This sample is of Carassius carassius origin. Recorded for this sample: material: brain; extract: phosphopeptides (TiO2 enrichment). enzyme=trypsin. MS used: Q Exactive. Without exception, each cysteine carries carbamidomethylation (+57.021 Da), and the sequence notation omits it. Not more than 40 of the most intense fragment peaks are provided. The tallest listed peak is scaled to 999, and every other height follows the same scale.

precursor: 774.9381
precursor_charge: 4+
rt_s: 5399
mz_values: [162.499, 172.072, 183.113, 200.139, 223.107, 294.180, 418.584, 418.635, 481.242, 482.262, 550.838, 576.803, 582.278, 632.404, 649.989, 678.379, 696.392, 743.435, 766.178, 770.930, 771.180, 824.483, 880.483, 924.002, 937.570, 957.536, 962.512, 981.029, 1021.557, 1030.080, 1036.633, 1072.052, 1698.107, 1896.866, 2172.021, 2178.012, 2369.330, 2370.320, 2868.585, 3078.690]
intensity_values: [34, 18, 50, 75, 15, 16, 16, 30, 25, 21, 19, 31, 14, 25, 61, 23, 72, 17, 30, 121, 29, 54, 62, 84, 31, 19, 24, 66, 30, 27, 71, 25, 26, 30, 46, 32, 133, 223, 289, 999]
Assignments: 2370.320 -> y21, 924.002 -> y16++, 200.139 -> a2, 696.392 -> y6, 1036.633 -> y9, 880.483 -> y15++, 824.483 -> y7, 937.570 -> y8, 1021.557 -> b10-NH3, 1030.080 -> y18++, 481.242 -> b5-NH3, 632.404 -> y11++, 678.379 -> y6-H2O, 482.262 -> y4, 294.180 -> y2, 582.278 -> b6-NH3
Possible identities:
1. QVGNVTKPTIVISHEDDKVVIKTLSTFK: 90%
Mods: none; Error: +0.1 ppm; Explained intensity: 28%; Cleavages seen: 11 of 27; Neutral mass: 3095.723 Da